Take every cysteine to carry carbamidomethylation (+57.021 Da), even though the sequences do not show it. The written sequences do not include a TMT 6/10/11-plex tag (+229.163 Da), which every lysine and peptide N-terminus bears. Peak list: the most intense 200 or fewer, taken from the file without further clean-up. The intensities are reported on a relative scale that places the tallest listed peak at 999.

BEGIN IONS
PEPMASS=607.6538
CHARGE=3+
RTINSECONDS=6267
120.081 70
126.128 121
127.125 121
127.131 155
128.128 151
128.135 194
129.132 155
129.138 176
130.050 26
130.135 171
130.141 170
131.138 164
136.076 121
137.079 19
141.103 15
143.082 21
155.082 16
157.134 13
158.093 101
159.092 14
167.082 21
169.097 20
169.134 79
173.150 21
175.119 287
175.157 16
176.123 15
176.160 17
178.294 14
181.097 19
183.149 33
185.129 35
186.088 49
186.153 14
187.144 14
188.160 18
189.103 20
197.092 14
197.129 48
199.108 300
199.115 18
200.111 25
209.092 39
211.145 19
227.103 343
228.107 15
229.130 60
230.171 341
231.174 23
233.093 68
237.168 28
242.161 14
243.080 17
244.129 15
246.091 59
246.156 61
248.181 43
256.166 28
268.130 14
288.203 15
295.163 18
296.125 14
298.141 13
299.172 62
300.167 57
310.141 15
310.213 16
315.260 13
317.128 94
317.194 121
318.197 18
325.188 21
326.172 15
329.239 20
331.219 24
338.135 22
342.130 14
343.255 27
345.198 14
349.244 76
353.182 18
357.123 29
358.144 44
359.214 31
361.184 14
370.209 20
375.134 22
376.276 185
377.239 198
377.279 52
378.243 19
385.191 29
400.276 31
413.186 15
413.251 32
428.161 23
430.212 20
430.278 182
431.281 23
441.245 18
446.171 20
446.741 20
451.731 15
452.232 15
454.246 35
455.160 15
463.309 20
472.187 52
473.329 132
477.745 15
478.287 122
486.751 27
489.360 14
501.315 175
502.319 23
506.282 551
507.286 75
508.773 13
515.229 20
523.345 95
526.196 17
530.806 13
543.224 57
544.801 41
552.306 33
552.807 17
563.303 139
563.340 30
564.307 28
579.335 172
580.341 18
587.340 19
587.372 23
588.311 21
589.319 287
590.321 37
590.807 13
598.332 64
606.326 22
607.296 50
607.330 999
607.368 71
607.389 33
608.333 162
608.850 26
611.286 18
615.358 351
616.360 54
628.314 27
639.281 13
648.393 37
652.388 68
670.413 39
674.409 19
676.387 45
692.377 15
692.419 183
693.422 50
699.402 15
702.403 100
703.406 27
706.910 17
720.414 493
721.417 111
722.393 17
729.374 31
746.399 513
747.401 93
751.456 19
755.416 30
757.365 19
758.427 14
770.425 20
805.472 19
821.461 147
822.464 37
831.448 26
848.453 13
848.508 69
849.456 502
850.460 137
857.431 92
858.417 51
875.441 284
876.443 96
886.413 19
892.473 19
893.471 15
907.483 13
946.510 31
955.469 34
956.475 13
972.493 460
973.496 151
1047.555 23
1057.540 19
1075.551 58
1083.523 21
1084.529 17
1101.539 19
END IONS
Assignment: FETLEPEMNALAAR (99%)
Calculated monoisotopic mass: 1819.9341 Da
Error: +3.0 ppm
Intensity explained: 71%
Backbone bonds with an ion: 12 of 13
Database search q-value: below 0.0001
Protein match: Spectrin beta chain (Sptbn2, Q68FG2)
Residues: 894-907
Observed mass: 1819.940 Da
Annotated peaks: 120.081 -> imm F, 126.128 -> reporter ion, 127.125 -> reporter ion, 127.131 -> reporter ion, 128.128 -> reporter ion, 128.135 -> reporter ion, 129.132 -> reporter ion, 129.138 -> reporter ion, 130.135 -> reporter ion, 130.141 -> reporter ion, 131.138 -> reporter ion, 143.082 -> int. AA, 157.134 -> int. AL-CO, 158.093 -> y1-NH3, 175.119 -> y1, 176.123 -> y1 13C, 185.129 -> int. AL, 186.088 -> int. NA, 199.108 -> int. EP-CO, 200.111 -> int. EP-CO 13C, 209.092 -> int. EP-H2O, 227.103 -> int. EP, 228.107 -> int. EP 13C, 229.130 -> y2-NH3, 230.171 -> whole tag, 231.174 -> whole tag 13C, 246.091 -> int. MN, 246.156 -> y2, 256.166 -> int. ALA, 299.172 -> int. NAL, 300.167 -> y3-NH3, 317.128 -> int. MNA, 317.194 -> y3, 318.197 -> y3 13C, 349.244 -> a1, 357.123 -> int. EMN-H2O, 358.144 -> int. PEM, 370.209 -> int. NALA, 375.134 -> int. EMN, 377.239 -> b1, 378.243 -> b1 13C, 413.251 -> y4-NH3, 430.212 -> int. MNAL, 430.278 -> y4, 431.281 -> y4 13C, 446.171 -> int. EMNA, 472.187 -> int. PEMN, 477.745 -> y9-H2O(2+), 478.287 -> a2, 486.751 -> y9(2+), 501.315 -> y5, 502.319 -> y5 13C, 506.282 -> b2, 507.286 -> b2 13C, 543.224 -> int. PEMNA, 579.335 -> a3, 580.341 -> a3 13C, 589.319 -> b3-H2O, 590.321 -> b3-H2O 13C, 598.332 -> y6-NH3, 615.358 -> y6, 616.360 -> y6 13C, 692.419 -> a4, 693.422 -> a4 13C, 702.403 -> b4-H2O, 703.406 -> b4-H2O 13C, 720.414 -> b4, 721.417 -> b4 13C, 729.374 -> y7-NH3, 746.399 -> y7, 747.401 -> y7 13C, 821.461 -> a5, 822.464 -> a5 13C, 831.448 -> b5-H2O, 849.456 -> b5, 850.460 -> b5 13C, 857.431 -> y8-H2O, 858.417 -> y8-NH3, 875.441 -> y8, 876.443 -> y8 13C, 946.510 -> b6, 955.469 -> y9-NH3, 956.475 -> y9-NH3 13C, 972.493 -> y9, 973.496 -> y9 13C, 1047.555 -> a7, 1057.540 -> b7-H2O, 1075.551 -> b7, 1083.523 -> y10-H2O, 1084.529 -> y10-H2O 13C, 1101.539 -> y10

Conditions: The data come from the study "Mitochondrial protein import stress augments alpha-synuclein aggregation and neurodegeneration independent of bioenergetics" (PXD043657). Sample: Mus musculus. Recorded for this sample: material: spinal cord, Triton X-100 insoluble fraction; extract: 0.5% Triton X-100 insoluble fraction. Cleaved with trypsin. These spectra were measured on Orbitrap Fusion Lumos.